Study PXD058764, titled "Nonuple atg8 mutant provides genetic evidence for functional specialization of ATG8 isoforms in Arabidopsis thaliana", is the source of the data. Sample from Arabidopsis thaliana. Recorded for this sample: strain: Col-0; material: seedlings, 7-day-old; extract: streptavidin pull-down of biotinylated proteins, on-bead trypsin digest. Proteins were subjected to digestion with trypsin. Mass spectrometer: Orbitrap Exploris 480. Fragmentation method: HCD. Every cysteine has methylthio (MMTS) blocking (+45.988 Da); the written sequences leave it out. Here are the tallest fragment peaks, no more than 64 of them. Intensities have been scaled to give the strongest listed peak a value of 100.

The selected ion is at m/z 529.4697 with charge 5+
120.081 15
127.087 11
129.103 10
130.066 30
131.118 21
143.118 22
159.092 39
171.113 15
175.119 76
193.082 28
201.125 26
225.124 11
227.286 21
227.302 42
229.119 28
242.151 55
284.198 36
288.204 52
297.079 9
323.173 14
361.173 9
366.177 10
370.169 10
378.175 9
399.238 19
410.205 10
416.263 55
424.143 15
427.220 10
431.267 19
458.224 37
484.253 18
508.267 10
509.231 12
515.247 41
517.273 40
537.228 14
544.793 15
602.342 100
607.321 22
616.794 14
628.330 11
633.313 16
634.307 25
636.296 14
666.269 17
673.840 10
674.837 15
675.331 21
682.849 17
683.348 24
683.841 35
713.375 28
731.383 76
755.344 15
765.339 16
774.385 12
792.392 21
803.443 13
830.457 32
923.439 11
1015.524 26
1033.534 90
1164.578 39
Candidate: no confident match
Precursor neutral mass: 2642.312 Da